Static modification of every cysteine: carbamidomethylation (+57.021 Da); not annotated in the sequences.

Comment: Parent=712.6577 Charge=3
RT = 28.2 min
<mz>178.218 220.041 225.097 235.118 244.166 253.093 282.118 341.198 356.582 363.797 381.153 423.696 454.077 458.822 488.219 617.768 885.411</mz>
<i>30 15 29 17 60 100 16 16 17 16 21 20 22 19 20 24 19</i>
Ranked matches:
- DHQIGTGHEMQYFYGQPK [probable]
Modifications: none | Chemical formula: C95H134N26O29S | Intensity explained: 63% | Cleavages seen: 6 of 17 | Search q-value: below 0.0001 | Protein match: YD repeat protein (Fjoh_0606, A5FMC0) | Position in protein: 524-541 | Species: Flavobacterium johnsoniae | Precursor neutral mass: 2134.951 Da
Interpreted peaks: a2 = 225.097, y2 = 244.166, b2 = 253.093, b3 = 381.153, b8^2 = 423.696, b9^2 = 488.219, b11^2 = 617.768, y7-17 = 885.411

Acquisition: The analysed material came from Flavobacterium johnsoniae UW101. The study characterises the O-glycoproteome of the gliding Bacteroidota bacterium Flavobacterium johnsoniae, identifying glycosylation sites and the major glycan structure. Cells were fractionated into membrane (cell envelope), soluble and culture fluid fractions. Each fraction was separated by SDS-PAGE into 12 bands and analysed. Conditions of this sample: strain: UW101; extract: SDS-PAGE gel bands, trypsin digest. Cleaved with trypsin. Which instrument? Orbitrap Fusion Lumos.